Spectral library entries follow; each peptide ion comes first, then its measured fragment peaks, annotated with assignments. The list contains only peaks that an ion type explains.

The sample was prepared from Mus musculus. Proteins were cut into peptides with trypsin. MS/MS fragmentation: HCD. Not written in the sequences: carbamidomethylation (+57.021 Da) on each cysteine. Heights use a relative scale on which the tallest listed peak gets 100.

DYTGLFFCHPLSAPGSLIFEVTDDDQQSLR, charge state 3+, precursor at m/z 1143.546
#1 242.114  8 = internal PGS
#2 251.102  10 = a2
#3 277.118  12 = internal FE
#4 279.096  6 = b2
#5 288.201  5 = y2
#6 355.197  10 = internal PGSL
#7 375.235  12 = y3
#8 419.155  9 = b4-H2O
#9 468.283  7 = internal PGSLI
#10 503.294  9 = y4
#11 522.255  6 = a5
#12 550.250  10 = b5
#13 631.352  20 = y5
#14 697.316  7 = b6
#15 746.377  18 = y6
#16 844.381  5 = b7
#17 861.404  26 = y7
#18 866.890  9 = b16-H2O++
#19 875.898  6 = b16++
#20 923.436  10 = b17-H2O++
#21 932.446  8 = b17++
#22 976.430  47 = y8
#23 1077.479  100 = y9
#24 1141.475  9 = b9
#25 1176.547  54 = y10
#26 1287.588  9 = y11-H2O
#27 1305.591  44 = y11
#28 1351.625  10 = b11
#29 1420.637  6 = b12-H2O
#30 1434.646  6 = y12-H2O
#31 1435.653  7 = y12-H2O isotope
#32 1438.650  9 = b12
#33 1452.659  69 = y12
#34 1491.676  19 = b13-H2O
#35 1509.684  40 = b13
#36 1565.745  18 = y13
#37 1863.878  12 = b17
#38 1976.959  10 = b18
How sure: 0.99

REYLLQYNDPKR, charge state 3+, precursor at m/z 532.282
#1 136.076  56 = Y immonium
#2 175.119  100 = y1
#3 200.637  19 = y3++
#4 400.266  69 = y3
#5 449.212  23 = b3
#6 515.293  16 = y4
#7 534.299  12 = a4
#8 562.297  77 = b4
#9 629.338  25 = y5
#10 647.382  11 = a5
#11 675.382  46 = b5
#12 792.398  30 = y6
#13 803.438  28 = b6
#14 903.429  12 = y7-NH3
How sure: 0.99

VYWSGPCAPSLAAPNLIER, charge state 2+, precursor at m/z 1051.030
#1 159.091  23 = W immonium
#2 175.119  16 = y1
#3 235.144  7 = a2
#4 240.135  8 = internal AAP
#5 263.139  8 = b2
#6 329.128  7 = internal PCA
#7 741.425  27 = y6
#8 754.896  9 = y14++
#9 812.468  14 = y7
#10 883.502  15 = y8
#11 1042.017  9 = prec-H2O++
#12 1180.667  100 = y11
#13 1251.718  12 = y12
#14 1508.788  19 = y14
#15 1565.810  15 = y15
#16 1652.847  13 = y16
How sure: 0.99